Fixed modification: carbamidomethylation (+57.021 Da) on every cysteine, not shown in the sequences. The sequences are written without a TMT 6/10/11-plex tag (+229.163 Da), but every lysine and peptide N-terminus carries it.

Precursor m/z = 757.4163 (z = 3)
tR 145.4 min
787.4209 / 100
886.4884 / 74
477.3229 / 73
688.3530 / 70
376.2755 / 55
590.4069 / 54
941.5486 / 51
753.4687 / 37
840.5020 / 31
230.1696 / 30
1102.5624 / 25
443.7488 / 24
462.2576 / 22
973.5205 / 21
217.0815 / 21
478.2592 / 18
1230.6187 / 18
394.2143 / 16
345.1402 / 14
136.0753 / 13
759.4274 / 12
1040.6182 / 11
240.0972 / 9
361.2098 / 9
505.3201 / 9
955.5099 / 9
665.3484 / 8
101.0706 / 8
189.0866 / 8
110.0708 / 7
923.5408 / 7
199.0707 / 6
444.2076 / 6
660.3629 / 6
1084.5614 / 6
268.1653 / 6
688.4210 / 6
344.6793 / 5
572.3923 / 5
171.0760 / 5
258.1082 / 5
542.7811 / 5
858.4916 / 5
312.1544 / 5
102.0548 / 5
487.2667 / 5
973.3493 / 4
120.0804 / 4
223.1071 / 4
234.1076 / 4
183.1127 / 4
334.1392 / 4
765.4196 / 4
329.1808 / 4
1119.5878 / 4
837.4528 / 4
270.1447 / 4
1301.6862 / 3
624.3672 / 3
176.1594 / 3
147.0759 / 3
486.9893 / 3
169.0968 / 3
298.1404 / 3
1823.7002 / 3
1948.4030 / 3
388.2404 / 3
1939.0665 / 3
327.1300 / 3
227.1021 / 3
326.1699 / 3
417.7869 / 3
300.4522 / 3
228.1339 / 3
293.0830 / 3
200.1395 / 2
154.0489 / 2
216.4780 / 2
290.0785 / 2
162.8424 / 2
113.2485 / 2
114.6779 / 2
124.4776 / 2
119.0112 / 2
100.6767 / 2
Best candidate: MTPEVVSEQVTSYLTK (secure)
Mods: only the fixed ones; Mass error: -0.5 ppm; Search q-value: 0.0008; Protein match: Cytosolic non-specific dipeptidase (CNDP2, A0ABI7X4T6); Location: 348-363
Labelled peaks: 376.2755 = y1; 477.3229 = y2; 590.4069 = y3; 753.4687 = y4; 840.5020 = y5; 941.5486 = y6; 1040.6182 = y7; 955.5099 = y15^2; 361.2098 = b1; 462.2576 = b2; 688.3530 = b4; 787.4209 = b5; 886.4884 = b6; 973.5205 = b7; 1102.5624 = b8; 1230.6187 = b9; 572.3923 = y3-18; 923.5408 = y6-18; 1084.5614 = b8-18; 759.4274 = a5; 858.4916 = a6; 171.0760 = internal TS-18; 189.0866 = internal TS; 199.0707 = internal SE-18; 200.1395 = internal QV-28; 217.0815 = internal SE; 227.1021 = internal PE; 228.1339 = internal QV; 240.0972 = internal EQ-18; 258.1082 = internal EQ; 326.1699 = internal PEV; 327.1300 = internal SEQ-18; 329.1808 = internal QVT; 345.1402 = internal SEQ; 444.2076 = internal VSEQ; 101.0706 = Q immonium; 102.0548 = E immonium; 136.0753 = Y immonium; 230.1696 = whole tag

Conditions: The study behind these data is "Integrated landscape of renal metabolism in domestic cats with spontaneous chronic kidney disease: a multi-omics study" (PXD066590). Sample source (organism): Felis catus. Conditions of this sample: material: kidney medulla. Digestion enzyme: trypsin. Analysis was carried out on Orbitrap Fusion Lumos.